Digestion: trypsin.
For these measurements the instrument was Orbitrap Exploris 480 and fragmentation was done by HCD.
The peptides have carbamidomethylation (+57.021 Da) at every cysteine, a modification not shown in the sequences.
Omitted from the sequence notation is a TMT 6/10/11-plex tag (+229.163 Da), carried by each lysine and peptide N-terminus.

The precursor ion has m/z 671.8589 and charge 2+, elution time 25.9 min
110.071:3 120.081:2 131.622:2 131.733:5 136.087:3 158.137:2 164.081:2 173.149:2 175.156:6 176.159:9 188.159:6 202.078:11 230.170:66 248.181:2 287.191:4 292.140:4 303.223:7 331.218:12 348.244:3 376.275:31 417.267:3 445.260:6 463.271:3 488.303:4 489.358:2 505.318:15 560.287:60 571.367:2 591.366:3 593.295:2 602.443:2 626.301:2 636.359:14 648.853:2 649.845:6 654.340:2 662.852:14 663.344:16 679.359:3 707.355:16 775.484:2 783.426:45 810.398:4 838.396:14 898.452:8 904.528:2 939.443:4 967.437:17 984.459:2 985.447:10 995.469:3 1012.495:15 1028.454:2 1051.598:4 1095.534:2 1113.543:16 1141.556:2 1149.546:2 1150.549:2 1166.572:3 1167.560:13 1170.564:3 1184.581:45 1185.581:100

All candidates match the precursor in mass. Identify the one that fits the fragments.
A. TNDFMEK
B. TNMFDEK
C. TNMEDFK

TNDFMEK, choice A. The number of matched b and y ions is 12 for A, 8 for B and 6 for C.

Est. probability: 0.99
Explained peaks: y1+ 376.275, y2+ 505.318, y3+ 636.359, y4+ 783.426, y5+ 898.452, y6+ 1012.495, b1+ 331.218, b2+ 445.260, b3+ 560.287, b4+ 707.355, b5+ 838.396, b6+ 967.437, y6-NH3+ 995.469, a1+ 303.223, a2+ 417.267, a4+ 679.359, a5+ 810.398, a6+ 939.443, parent-H2O++ 662.852, parent-NH3++ 663.344, imm. F 120.081, whole tag 230.170